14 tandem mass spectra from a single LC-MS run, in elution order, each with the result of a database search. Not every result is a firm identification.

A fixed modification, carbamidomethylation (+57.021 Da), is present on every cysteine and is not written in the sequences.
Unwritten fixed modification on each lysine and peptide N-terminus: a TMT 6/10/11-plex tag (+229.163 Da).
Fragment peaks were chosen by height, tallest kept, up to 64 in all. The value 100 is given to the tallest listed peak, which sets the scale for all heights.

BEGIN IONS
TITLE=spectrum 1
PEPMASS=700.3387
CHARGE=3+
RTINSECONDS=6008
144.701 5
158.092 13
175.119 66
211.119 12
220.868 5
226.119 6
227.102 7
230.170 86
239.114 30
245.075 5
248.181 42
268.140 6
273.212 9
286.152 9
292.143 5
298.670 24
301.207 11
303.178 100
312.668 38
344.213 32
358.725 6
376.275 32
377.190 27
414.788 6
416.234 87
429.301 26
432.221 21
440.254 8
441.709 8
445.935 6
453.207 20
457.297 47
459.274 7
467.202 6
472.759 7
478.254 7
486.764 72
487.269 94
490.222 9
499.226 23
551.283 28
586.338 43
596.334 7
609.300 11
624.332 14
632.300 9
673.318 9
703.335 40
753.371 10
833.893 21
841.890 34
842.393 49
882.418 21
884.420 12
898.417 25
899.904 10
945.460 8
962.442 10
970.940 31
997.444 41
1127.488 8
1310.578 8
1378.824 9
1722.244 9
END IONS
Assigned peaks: 175.12 = y1 +R, 303.18 = y2 +Q, 432.22 = y3 +E, 632.30 = y5 +AE, 703.34 = y6 +A, 486.76 = y8++ +LR, 551.28 = y9++ +E, 673.32 = y11++ +ED, 841.89 = y14++ +AHE, 301.21 = b1 +A, 416.23 = b2 +D, 487.27 = b3 +A, 624.33 = b4 +H, 312.67 = b4++, 753.37 = b5 +E, 377.19 = b5++, 882.42 = b6 +E, 441.71 = b6++, 997.44 = b7 +D, 499.23 = b7++, 833.89 = b13++, 898.42 = b14++ +E, 962.44 = b15++ +Q, 158.09 = y1-NH3, 286.15 = y2-NH3, 478.25 = y8-NH3++, 490.22 = b7-H2O++, 273.21 = a1, 459.27 = a3, 596.33 = a4, 245.08 = internal ED, 230.17 = whole tag, 842.39 = y14++ isotope
Peptide call: ADAHEEDELRAAEEQR as its M+1 isotope, confident
Monoisotopic mass: 2096.9926 Da
Protein: Coiled-coil domain-containing protein 93 (CCDC93, Q567U6)
Order not shown by the fragments: L9-R10, A12-E13

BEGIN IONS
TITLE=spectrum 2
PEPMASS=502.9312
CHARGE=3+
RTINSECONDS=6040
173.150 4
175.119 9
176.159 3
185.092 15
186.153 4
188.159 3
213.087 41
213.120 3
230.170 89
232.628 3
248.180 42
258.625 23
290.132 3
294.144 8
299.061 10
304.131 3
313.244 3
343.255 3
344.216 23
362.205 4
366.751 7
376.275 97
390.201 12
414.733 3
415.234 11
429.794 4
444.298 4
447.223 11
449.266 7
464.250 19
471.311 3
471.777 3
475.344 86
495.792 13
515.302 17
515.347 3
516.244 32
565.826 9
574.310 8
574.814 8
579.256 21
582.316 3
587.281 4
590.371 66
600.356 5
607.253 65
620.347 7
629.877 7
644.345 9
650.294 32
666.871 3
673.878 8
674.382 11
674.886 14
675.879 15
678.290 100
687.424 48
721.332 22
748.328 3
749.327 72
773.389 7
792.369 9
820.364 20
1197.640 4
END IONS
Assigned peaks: 376.28 = y1 +K, 475.34 = y2 +V, 590.37 = y3 +D, 687.42 = y4 +P, 344.22 = y4++, 390.20 = b1 +C, 447.22 = b2 +G, 607.25 = b3 +C, 678.29 = b4 +A, 749.33 = b5 +A, 820.36 = b6 +A, 362.21 = a1, 579.26 = a3, 650.29 = a4, 721.33 = a5, 792.37 = a6, 185.09 = internal PD-CO, 213.09 = internal PD, 230.17 = whole tag
Peptide call: CGCAAAPDVK, confident
Monoisotopic mass: 1505.7736 Da
Protein: Tenascin (TNC, P24821)
Cleavage: one end was not made by the enzyme
Order not shown by the fragments: none

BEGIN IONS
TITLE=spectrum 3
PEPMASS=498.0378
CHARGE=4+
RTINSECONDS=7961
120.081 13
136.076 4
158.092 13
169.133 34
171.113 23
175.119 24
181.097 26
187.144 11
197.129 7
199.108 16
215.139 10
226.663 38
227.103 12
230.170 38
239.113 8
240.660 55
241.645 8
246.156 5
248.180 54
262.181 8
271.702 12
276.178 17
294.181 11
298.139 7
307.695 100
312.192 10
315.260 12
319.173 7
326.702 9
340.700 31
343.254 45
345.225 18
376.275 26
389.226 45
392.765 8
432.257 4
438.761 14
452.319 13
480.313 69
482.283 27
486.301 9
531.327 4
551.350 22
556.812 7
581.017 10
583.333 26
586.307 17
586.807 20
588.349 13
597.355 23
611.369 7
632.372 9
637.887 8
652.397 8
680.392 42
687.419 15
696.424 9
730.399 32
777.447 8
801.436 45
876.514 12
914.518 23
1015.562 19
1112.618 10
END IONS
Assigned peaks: 175.12 = y1 +R, 246.16 = y2 +A, 345.23 = y3 +V, 482.28 = y4 +H, 241.65 = y4++, 583.33 = y5 +T, 730.40 = y6 +F, 801.44 = y7 +A, 914.52 = y8 +L, 1015.56 = y9 +T, 1112.62 = y10 +P, 556.81 = y10++, 343.25 = b1 +L, 480.31 = b2 +H, 240.66 = b2++, 551.35 = b3 +A, 276.18 = b3++, 680.39 = b4 +E, 340.70 = b4++, 777.45 = b5 +P, 389.23 = b5++, 876.51 = b6 +V, 438.76 = b6++, 158.09 = y1-NH3, 315.26 = a1, 452.32 = a2, 652.40 = a4, 169.13 = internal PV-CO, 171.11 = internal VA, 181.10 = internal PT-H2O, 187.14 = internal TL-CO, 197.13 = internal PV, 199.11 = internal PT, 215.14 = internal TL, 227.10 = internal EP, 239.11 = internal TH, 294.18 = internal PVP, 298.14 = internal AEP, 312.19 = internal PTL, 120.08 = imm. F, 230.17 = whole tag
Peptide call: LHAEPVPTLAFTHVAR as its M+1 isotope, confident
Monoisotopic mass: 1987.1206 Da
Protein: Sialoadhesin (SIGLEC1, Q9BZZ2)
Order not shown by the fragments: none

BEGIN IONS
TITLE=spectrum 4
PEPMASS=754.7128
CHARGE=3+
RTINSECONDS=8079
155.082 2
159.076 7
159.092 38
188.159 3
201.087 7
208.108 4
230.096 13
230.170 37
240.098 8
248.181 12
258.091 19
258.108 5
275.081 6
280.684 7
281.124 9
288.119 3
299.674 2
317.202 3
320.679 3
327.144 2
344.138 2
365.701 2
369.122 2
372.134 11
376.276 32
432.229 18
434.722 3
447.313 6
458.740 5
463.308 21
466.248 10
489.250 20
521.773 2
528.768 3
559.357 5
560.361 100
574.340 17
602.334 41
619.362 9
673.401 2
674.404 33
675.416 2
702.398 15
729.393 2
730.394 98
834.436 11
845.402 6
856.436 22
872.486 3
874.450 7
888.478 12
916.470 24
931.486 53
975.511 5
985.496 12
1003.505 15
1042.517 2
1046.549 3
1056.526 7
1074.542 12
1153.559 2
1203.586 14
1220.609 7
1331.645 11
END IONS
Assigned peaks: 376.28 = y1 +K, 463.31 = y2 +S, 560.36 = y3 +P, 280.68 = y3++, 674.40 = y4 +N, 834.44 = y5 +C, 931.49 = y6 +P, 466.25 = y6++, 317.20 = b1 +S, 432.23 = b2 +D, 489.25 = b3 +G, 602.33 = b4 +L, 730.39 = b5 +Q, 916.47 = b6 +W, 1003.51 = b7 +S, 1074.54 = b8 +A, 1203.59 = b9 +E, 1331.65 = b10 +Q, 1042.52 = y7-NH3, 985.50 = b7-H2O, 1056.53 = b8-H2O, 574.34 = a4, 702.40 = a5, 888.48 = a6, 975.51 = a7, 1046.55 = a8, 159.08 = internal SA, 201.09 = internal AE, 230.10 = internal PC-CO, 240.10 = internal EQ-H2O, 258.09 = internal PC, 258.11 = internal EQ, 275.08 = internal CN, 288.12 = internal SAE, 372.13 = internal PCN, 159.09 = imm. W, 230.17 = whole tag
Peptide call: SDGLQWSAEQPCNPSK, confident
Monoisotopic mass: 2261.1152 Da
Protein: SPATS2-like protein (SPATS2L, Q9NUQ6)
Order not shown by the fragments: none

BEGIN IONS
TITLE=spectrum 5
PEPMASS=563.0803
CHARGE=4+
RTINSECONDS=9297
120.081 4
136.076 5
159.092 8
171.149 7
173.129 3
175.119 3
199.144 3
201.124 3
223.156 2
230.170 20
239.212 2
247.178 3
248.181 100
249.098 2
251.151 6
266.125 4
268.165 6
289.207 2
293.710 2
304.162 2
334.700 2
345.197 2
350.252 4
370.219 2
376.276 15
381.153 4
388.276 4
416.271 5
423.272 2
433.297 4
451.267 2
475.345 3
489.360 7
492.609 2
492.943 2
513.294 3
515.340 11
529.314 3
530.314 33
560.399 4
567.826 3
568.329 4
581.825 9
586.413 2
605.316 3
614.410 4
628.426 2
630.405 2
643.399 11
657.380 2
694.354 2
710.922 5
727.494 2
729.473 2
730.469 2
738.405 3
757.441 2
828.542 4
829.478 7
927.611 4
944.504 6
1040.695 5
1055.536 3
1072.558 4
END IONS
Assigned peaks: 376.28 = y1 +K, 433.30 = y2 +G, 530.31 = y3 +N[Ammonia-loss], 643.40 = y4 +L, 829.48 = y5 +W, 944.50 = y6 +D, 1072.56 = y7 +Q, 605.32 = y8++ +H, 515.34 = b3 +VVS, 614.41 = b4 +V, 727.49 = b5 +L, 828.54 = b6 +T, 927.61 = b7 +V, 1040.70 = b8 +L, 710.92 = b11++ +HQD, 416.27 = y2-NH3, 1055.54 = y7-NH3, 586.41 = a4, 381.15 = internal HQD, 451.27 = internal TVLH, 159.09 = imm. W, 230.17 = whole tag
Peptide call: VVSVLTVLHQDWLN[Ammonia-loss]GK, likely

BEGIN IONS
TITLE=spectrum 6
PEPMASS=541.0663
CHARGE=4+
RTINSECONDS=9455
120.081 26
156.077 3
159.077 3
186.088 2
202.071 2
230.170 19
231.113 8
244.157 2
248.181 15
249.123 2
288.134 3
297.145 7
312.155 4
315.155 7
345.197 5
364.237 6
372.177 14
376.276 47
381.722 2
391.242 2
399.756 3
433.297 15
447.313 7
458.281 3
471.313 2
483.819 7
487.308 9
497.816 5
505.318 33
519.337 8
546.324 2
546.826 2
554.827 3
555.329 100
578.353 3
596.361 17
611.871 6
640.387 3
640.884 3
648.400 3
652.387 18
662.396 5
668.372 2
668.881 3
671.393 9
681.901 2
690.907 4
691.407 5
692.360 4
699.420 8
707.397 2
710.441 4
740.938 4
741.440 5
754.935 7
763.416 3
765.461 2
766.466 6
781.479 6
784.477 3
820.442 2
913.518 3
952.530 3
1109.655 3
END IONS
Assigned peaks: 376.28 = y1 +K, 505.32 = y2 +E, 652.39 = y3 +F, 345.20 = b1 +D, 458.28 = b2 +I, 364.24 = b4++ +LR, 399.76 = b5++ +A, 497.82 = b7++ +PV, 1109.66 = b8 +D, 555.33 = b8++, 611.87 = b9++ +I, 662.40 = b10++ +T, 690.91 = b11++ +G, 754.94 = b12++ +Q, 487.31 = y2-H2O, 244.16 = y2-H2O++, 763.42 = y4-NH3, 381.72 = y4-H2O++, 820.44 = y5-NH3, 710.44 = b4-NH3, 781.48 = b5-NH3, 391.24 = b5-NH3++, 546.32 = b8-H2O++, 681.90 = b11-H2O++, 159.08 = internal TG, 186.09 = internal GQ, 312.16 = internal PVD, 120.08 = imm. F, 230.17 = whole tag, 546.83 = b8-H2O++ isotope, 691.41 = b11++ isotope
Peptide call: DILRAPVDITGQFEK as its M+1 isotope, confident
Monoisotopic mass: 2159.2356 Da
Protein: Cysteine--tRNA ligase, cytoplasmic (CARS1, P49589)
Order not shown by the fragments: L3-R4, P6-V7

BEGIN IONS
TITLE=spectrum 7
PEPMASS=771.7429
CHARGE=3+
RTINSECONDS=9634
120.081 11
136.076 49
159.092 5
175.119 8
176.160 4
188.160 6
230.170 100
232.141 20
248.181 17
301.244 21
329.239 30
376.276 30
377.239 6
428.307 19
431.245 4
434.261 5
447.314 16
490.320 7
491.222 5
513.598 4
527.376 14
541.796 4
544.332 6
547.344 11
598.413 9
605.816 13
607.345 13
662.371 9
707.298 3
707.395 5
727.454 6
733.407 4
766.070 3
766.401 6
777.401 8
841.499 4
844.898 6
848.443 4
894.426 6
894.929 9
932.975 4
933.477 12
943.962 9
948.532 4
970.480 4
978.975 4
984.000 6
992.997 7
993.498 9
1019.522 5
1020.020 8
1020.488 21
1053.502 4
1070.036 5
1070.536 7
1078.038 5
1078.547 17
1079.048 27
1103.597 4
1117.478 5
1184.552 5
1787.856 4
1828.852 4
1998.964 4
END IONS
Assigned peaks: 376.28 = y1 +K, 490.32 = y2 +N, 605.82 = y8++, 993.00 = y15++, 329.24 = b1 +V, 428.31 = b2 +V, 527.38 = b3 +V, 598.41 = b4 +A, 727.45 = b5 +E, 841.50 = b6 +N, 1103.60 = b8 +FD, 301.24 = a1, 766.07 = parent-NH3+++, 120.08 = imm. F, 230.17 = whole tag, 766.40 = parent-NH3+++ isotope, 993.50 = y15++ isotope
Peptide call: VVVAENFDEIVNNENK with a sodium ion in place of a proton (+21.982 Da) (unlocalised), probable
Protein: Protein disulfide-isomerase A3 (PDIA3, P30101)

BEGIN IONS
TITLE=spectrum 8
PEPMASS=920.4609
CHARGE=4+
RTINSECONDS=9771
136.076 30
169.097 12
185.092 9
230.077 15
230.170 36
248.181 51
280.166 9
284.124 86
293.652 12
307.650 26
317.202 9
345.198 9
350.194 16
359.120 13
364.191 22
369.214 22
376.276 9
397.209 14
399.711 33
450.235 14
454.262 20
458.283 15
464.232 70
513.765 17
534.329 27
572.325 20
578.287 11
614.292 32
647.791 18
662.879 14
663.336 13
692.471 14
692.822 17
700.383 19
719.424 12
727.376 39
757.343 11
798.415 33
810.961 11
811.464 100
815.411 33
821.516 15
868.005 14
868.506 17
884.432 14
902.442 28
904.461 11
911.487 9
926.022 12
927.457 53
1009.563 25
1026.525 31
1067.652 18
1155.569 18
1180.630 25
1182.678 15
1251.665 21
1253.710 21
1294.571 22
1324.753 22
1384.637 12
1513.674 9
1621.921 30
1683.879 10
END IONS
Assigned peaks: 663.34 = y5, 1180.63 = y10, 1251.67 = y11 +A, 345.20 = b1 +D, 458.28 = b2 +L, 572.33 = b3 +N, 700.38 = b4 +Q, 815.41 = b5 +D, 902.44 = b6 +S, 1294.57 = b9 +YND, 884.43 = b6-H2O, 317.20 = a1, 136.08 = imm. Y, 230.17 = whole tag
Peptide call: DLNQDSYNDVVVGAPLEDNHAGAIYIFHGFR as its M+3 isotope, probable
Monoisotopic mass: 3674.7957 Da
Protein: Integrin alpha-11 (ITGA11, Q9UKX5)
Order not shown by the fragments: Y7-D9, V10-H20, G22-I26, F27-R31

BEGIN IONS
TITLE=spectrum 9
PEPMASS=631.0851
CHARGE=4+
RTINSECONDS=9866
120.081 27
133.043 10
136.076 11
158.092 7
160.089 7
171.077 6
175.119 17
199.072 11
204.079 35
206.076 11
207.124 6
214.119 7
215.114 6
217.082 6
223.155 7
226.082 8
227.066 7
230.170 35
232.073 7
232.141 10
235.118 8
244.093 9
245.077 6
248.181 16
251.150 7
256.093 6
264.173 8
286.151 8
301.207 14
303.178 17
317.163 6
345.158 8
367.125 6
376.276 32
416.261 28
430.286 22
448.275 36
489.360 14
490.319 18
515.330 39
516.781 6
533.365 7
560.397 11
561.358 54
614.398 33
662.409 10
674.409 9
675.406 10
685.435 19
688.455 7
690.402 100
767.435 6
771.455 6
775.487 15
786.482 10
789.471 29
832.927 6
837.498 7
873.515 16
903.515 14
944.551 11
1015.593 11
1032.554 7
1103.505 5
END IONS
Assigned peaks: 175.12 = y1 +R, 232.14 = y2 +G, 303.18 = y3 +A, 416.26 = y4 +I, 515.33 = y5 +V, 614.40 = y6 +V, 685.44 = y7 +A, 786.48 = y8 +T, 873.52 = y9 +S, 944.55 = y10 +A, 1015.59 = y11 +A, 301.21 = b1 +A, 448.28 = b2 +F, 561.36 = b3 +L, 690.40 = b4 +E, 789.47 = b5 +V, 903.52 = b6 +N, 1032.55 = b7 +E, 158.09 = y1-NH3, 215.11 = y2-NH3, 286.15 = y3-NH3, 771.46 = b5-H2O, 533.37 = a3, 662.41 = a4, 199.07 = internal SE-H2O, 214.12 = internal VN, 217.08 = internal SE, 226.08 = internal NE-H2O, 244.09 = internal NE, 120.08 = imm. F, 230.17 = whole tag
Peptide call: AFLEVNEEGSEAAASTAVVIAGR as its M+1 isotope, confident
Monoisotopic mass: 2519.3070 Da
Protein: Antithrombin-III (SERPINC1, P01008)
Order not shown by the fragments: E8-A12

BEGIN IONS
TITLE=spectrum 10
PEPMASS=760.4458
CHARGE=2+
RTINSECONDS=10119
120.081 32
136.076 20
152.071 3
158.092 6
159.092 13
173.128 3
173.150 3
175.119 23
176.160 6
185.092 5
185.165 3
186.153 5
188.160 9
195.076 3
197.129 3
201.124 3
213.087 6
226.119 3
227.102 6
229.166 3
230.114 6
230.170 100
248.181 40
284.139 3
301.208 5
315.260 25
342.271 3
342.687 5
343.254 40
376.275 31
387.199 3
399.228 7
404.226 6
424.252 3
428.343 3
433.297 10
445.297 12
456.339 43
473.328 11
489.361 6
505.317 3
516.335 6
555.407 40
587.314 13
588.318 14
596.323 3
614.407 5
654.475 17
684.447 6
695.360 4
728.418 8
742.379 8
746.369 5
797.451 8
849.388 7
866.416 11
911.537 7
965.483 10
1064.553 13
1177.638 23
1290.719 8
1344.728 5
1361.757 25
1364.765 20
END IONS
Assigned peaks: 175.12 = y1 +R, 404.23 = y3 +TQ, 866.42 = y6 +YPW[Oxidation], 965.48 = y7 +V, 1064.55 = y8 +V, 1177.64 = y9 +L, 343.25 = b1 +L, 456.34 = b2 +L, 555.41 = b3 +V, 654.48 = b4 +V, 158.09 = y1-NH3, 387.20 = y3-NH3, 849.39 = y6-NH3, 315.26 = a1, 428.34 = a2, 136.08 = imm. Y, 159.09 = imm. W, 230.17 = whole tag
Peptide call: LLVVYPW[Oxidation]TQR, possible; LLVVYP[Oxidation]WTQR, unlikely

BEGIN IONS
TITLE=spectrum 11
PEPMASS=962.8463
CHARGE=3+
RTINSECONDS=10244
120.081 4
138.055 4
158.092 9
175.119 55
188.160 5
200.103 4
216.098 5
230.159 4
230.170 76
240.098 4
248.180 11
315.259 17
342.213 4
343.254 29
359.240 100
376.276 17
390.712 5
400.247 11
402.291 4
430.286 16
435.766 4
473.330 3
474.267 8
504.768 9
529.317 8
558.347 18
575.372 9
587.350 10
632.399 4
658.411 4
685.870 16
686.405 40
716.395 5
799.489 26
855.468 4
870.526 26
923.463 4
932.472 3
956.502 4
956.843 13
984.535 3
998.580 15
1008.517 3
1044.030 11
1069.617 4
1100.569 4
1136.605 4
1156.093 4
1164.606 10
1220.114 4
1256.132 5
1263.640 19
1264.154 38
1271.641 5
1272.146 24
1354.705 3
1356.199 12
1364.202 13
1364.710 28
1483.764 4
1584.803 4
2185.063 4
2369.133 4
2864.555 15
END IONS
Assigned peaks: 175.12 = y1 +R, 359.24 = y3 +AL, 474.27 = y4 +D, 587.35 = y5 +L, 716.40 = y6 +E, 1008.52 = y17++, 1044.03 = y18++ +A, 1100.57 = y19++ +L, 1164.61 = y20++ +Q, 1272.15 = y22++ +SQ, 343.25 = b1 +L, 430.29 = b2 +S, 558.35 = b3 +Q, 686.41 = b4 +Q, 799.49 = b5 +L, 870.53 = b6 +A, 998.58 = b7 +Q, 1069.62 = b8 +A, 1264.15 = b20++, 1356.20 = b22++ +AL, 158.09 = y1-NH3, 342.21 = y3-NH3, 855.47 = y7-NH3, 1354.71 = y11-NH3, 1483.76 = y12-NH3, 1584.80 = y13-NH3, 1156.09 = y20-NH3++, 1220.11 = y21-NH3++, 1263.64 = y22-NH3++, 315.26 = a1, 402.29 = a2, 658.41 = a4, 956.50 = parent-H2O+++, 956.84 = parent-NH3+++, 200.10 = internal AQ, 216.10 = internal SQ, 230.17 = whole tag
Peptide call: LSQQLAQASQTEQELQ[Deamidated]RELDALR as its M+1 isotope, possible; LSQQLAQASQTEQ[Deamidated]ELQRELDALR as its M+1 isotope, unlikely; LSQQLAQASQ[Deamidated]TEQELQRELDALR as its M+1 isotope, unlikely
Protein: BICD family-like cargo adapter 2 (BICDL2, A1A5D9)

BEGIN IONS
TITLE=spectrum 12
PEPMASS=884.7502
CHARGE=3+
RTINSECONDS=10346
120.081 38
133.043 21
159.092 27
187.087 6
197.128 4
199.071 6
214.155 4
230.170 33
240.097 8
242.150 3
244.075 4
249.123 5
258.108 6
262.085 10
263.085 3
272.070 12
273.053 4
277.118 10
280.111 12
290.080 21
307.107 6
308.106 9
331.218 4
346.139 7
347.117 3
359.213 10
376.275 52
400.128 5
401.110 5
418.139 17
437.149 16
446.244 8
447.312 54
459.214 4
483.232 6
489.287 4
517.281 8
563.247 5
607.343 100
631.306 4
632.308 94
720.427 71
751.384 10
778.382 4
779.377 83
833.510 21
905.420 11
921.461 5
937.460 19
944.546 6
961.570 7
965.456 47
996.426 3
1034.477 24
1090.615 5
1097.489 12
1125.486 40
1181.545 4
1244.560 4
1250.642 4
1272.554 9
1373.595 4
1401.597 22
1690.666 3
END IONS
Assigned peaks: 376.28 = y1 +K, 447.31 = y2 +A, 607.34 = y3 +C, 720.43 = y4 +L, 833.51 = y5 +L, 961.57 = y6 +Q, 1090.62 = y7 +E, 1250.64 = y8 +C, 359.21 = b1 +E, 446.24 = b2 +S, 517.28 = b3 +A, 632.31 = b4 +D, 779.38 = b5 +F, 965.46 = b6 +W, 1125.49 = b7 +C, 1272.55 = b8 +F, 1401.60 = b9 +E, 1690.67 = b11 +CE, 944.55 = y6-NH3, 331.22 = a1, 489.29 = a3, 751.38 = a5, 937.46 = a6, 1097.49 = a7, 1244.56 = a8, 1373.60 = a9, 214.16 = internal QL-CO, 240.10 = internal EQ-H2O, 242.15 = internal QL, 249.12 = internal FE-CO, 258.11 = internal EQ, 262.09 = internal EC-CO, 272.07 = internal EC-H2O, 277.12 = internal FE, 280.11 = internal CF-CO, 290.08 = internal EC, 308.11 = internal CF, 347.12 = internal WC, 400.13 = internal CEQ-H2O, 418.14 = internal CEQ, 437.15 = internal CFE, 120.08 = imm. F, 133.04 = imm. C(cam), 159.09 = imm. W, 230.17 = whole tag
Peptide call: ESADFWCFECEQLLCAK as its M+1 isotope, confident
Monoisotopic mass: 2650.2272 Da
Protein: Protein PML (PML, P29590)
Order not shown by the fragments: none

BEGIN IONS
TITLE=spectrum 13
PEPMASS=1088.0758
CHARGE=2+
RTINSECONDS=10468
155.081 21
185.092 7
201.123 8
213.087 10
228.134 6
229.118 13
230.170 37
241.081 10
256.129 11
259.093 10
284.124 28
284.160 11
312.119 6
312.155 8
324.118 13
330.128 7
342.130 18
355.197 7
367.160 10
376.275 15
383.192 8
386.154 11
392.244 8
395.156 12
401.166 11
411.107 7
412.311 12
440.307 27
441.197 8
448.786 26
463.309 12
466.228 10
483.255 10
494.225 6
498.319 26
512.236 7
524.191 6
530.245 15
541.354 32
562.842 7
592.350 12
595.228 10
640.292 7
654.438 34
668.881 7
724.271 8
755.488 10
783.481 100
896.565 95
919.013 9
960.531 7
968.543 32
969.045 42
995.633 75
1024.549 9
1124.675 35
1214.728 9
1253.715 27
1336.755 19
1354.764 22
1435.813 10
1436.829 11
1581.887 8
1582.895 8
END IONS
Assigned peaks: 440.31 = b2 +PL, 541.35 = b3 +T, 654.44 = b4 +L, 783.48 = b5 +E, 896.57 = b6 +L, 995.63 = b7 +V, 1124.68 = b8 +E, 1253.72 = b9 +E, 1354.76 = b10 +T, 1581.89 = b12 +VQ, 229.12 = y2-H2O, 530.25 = y5-CH4SO, 1336.76 = b10-H2O, 1435.81 = b11-H2O, 412.31 = a2, 755.49 = a5, 201.12 = internal TV, 228.13 = internal VQ, 241.08 = internal EE-H2O, 259.09 = internal EE, 230.17 = whole tag, 1582.90 = b12 isotope
Peptide call: PLTLELVEETVQAM[Oxidation]EVE, probable
Monoisotopic mass: 2174.1231 Da
Protein: Proteasome subunit beta type-10 (PSMB10, P40306)
Order not shown by the fragments: P1-L2, V11-Q12, A13-E17

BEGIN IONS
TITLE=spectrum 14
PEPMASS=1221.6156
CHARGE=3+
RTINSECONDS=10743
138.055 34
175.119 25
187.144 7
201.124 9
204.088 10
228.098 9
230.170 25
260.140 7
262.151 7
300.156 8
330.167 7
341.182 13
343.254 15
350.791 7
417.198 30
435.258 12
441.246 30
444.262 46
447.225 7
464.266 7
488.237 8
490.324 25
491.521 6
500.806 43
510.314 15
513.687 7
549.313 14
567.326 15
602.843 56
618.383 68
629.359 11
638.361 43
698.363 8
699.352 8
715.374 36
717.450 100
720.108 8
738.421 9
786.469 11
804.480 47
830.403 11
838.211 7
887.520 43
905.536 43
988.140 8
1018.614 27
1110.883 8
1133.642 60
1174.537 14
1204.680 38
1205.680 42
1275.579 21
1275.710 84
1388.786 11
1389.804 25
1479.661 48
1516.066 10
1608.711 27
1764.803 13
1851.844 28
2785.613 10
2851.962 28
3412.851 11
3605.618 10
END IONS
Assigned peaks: 175.12 = y1 +R, 262.15 = y2 +S, 343.25 = b1 +L, 490.32 = b2 +F, 618.38 = b3 +Q, 717.45 = b4 +V, 804.48 = b5 +S, 905.54 = b6 +T, 1018.61 = b7 +L, 1133.64 = b8 +D, 1204.68 = b9 +A, 1275.71 = b10 +A, 1388.79 = b11 +L, 715.37 = y6-CH4SO, 830.40 = y7-CH4SO, 1174.54 = y10-CH4SO, 1275.58 = y11-CH4SO, 1608.71 = y14-CH4SO, 1764.80 = y16-CH4SO, 1851.84 = y17-CH4SO, 786.47 = b5-H2O, 887.52 = b6-H2O, 201.12 = internal LS, 300.16 = internal LDA, 330.17 = internal TLD, 417.20 = internal STLD, 230.17 = whole tag, 1205.68 = b9 isotope
Peptide call: LFQVSTLDAALSGTLSGVEGFTSQEDQEM[Oxidation]LSR as its M+1 isotope, probable
Monoisotopic mass: 3660.8032 Da
Protein: DNA replication licensing factor MCM5 (MCM5, P33992)
Order not shown by the fragments: S12-L30

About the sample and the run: Sampled organism(s): Homo sapiens. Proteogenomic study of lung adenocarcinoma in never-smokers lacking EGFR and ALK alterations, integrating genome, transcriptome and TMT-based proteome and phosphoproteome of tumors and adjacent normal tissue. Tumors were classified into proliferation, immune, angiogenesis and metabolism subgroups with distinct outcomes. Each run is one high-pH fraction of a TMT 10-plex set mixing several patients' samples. The sample: material: lung tissue; clinical group: never-smoker lung adenocarcinoma without EGFR or ALK alteration; extract: tryptic peptides, high-pH reversed-phase fraction, global proteome; fraction: 9. Digest: trypsin. The peptide ions were fragmented by HCD; the mass spectrometer was Q Exactive.